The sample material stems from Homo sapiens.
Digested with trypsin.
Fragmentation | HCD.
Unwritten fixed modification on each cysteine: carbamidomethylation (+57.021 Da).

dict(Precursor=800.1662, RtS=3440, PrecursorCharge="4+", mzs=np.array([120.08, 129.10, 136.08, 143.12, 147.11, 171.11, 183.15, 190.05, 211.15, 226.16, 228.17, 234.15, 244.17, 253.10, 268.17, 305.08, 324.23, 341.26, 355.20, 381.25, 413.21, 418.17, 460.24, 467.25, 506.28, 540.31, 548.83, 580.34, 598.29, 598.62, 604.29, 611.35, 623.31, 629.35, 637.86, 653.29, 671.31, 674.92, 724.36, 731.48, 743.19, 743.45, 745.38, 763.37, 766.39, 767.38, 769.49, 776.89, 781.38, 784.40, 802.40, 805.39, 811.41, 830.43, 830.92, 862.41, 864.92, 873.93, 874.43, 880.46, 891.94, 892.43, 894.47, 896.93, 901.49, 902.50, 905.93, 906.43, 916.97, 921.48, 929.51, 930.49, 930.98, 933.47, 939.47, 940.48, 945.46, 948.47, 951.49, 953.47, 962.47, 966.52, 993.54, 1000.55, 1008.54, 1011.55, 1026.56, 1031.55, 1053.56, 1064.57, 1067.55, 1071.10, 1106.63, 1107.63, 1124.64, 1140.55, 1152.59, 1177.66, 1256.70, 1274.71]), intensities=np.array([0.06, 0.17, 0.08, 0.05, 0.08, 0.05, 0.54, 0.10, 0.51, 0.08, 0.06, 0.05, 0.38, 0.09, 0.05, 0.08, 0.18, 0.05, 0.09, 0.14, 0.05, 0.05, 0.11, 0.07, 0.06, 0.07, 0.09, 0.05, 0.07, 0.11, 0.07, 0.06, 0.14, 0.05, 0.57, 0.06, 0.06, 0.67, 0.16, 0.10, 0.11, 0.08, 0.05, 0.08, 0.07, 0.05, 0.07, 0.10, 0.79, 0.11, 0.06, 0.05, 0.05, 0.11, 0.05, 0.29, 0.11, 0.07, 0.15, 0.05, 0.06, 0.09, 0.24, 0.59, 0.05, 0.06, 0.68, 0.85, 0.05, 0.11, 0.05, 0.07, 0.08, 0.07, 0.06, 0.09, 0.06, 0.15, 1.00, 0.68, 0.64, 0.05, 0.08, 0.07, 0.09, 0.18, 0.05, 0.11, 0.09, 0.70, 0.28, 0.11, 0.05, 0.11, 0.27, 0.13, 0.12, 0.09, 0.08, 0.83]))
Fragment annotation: y1 +K = 147.11, y2 +P = 244.17, y4 +SE = 460.24, y5 +Y = 623.31, y6 +T = 724.36, y7 +G = 781.38, y8 +L = 894.47, y9 +G = 951.49, y10 +I = 1064.57, y11 +I = 1177.66, y12 +P = 1274.71, y12^2 = 637.86, b1 +(ac)-M(ox) = 190.05, b2 +D = 305.08, b3 +L = 418.17, b10 = 1140.55, b11^3 +P = 413.21, b14^2 +LSD = 776.89, b15^2 +G = 805.39, b16^2 +N = 862.41, b17^2 +S = 905.93, b17^3 = 604.29, b18^2 +I = 962.47, b20^2 +PI = 1067.55, b22^2 +IG = 1152.59, y1-H2O = 129.10, y2-H2O = 226.16, y3-H2O = 355.20, y7-H2O = 763.37, y9-H2O = 933.47, y12-H2O = 1256.70, y12-NH3^2 = 629.35, b17-H2O^2 = 896.93, b18-H2O^2 = 953.47, internal IG-CO = 143.12, internal IG = 171.11, internal IP-CO = 183.15, internal IP = 211.15, internal IPL = 324.23, internal PIIG = 381.25, immonium Y = 136.08, b17^2 13C = 906.43
Best match: (ac)-M(ox)DLSAASHRIPLSDGNSIPIIGLGTYSEPK
P(correct): 99%
Monoisotopic mass: 3196.6074 Da
Mass error: +8.8 ppm
Protein match: Aldo-keto reductase family 1 member D1 (AKR1D1, P51857)
Protein positions: 1-30
Organism: Homo sapiens
Residues the ladder does not order: S4-I10, L12-D14, S27-E28